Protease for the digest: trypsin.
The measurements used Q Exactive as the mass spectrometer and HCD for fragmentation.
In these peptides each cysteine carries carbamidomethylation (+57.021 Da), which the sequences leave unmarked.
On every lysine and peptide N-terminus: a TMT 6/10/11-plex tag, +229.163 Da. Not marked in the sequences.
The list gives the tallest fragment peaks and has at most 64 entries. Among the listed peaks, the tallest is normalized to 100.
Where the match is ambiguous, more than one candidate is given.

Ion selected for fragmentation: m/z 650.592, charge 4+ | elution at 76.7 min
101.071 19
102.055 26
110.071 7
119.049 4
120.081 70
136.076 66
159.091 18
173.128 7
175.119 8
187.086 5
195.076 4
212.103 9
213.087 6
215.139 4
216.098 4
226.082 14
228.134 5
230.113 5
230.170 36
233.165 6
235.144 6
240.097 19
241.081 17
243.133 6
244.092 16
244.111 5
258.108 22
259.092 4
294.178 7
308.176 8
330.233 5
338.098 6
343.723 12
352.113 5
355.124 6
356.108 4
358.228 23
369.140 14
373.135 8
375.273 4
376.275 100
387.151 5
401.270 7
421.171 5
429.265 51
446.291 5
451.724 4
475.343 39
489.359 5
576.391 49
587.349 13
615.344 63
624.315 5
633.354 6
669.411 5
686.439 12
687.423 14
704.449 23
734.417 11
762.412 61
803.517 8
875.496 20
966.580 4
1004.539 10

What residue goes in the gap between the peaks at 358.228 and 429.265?
A gap of 71.037 fits alanine (A), residue mass 71.037.

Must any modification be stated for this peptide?
The answer is no.

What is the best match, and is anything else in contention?
1. QAWFIENEEQEYVQTVK (confidence 0.99)

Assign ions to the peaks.
376.275 (y1+) | 475.343 (y2+) | 576.391 (y3+) | 704.449 (y4+) | 803.517 (y5+) | 966.580 (y6+) | 358.228 (b1+) | 429.265 (b2+) | 615.344 (b3+) | 762.412 (b4+) | 875.496 (b5+) | 1004.539 (b6+) | 686.439 (y4-H2O+) | 687.423 (y4-NH3+) | 343.723 (y4-H2O++) | 330.233 (a1+) | 401.270 (a2+) | 587.349 (a3+) | 734.417 (a4+) | 212.103 (internal-QT-H2O) | 215.139 (internal-IE-CO) | 216.098 (internal-EN-CO) | 226.082 (internal-EN-H2O) | 228.134 (internal-VQ) | 230.113 (internal-QT) | 240.097 (internal-EQ-H2O) | 241.081 (internal-EE-H2O) | 243.133 (internal-IE) | 244.092 (internal-EN) | 258.108 (internal-EQ) | 259.092 (internal-EE) | 355.124 (internal-ENE-H2O) | 369.140 (internal-EEQ-H2O) | 373.135 (internal-ENE) | 387.151 (internal-EEQ) | 421.171 (internal-QEY) | 101.071 (imm. Q) | 102.055 (imm. E) | 120.081 (imm. F) | 136.076 (imm. Y) | 159.091 (imm. W) | 230.170 (tag ion)

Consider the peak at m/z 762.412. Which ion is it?
Ion b4+ is the peak at m/z 762.412: the first 4 residues (QAWF), charge 1+.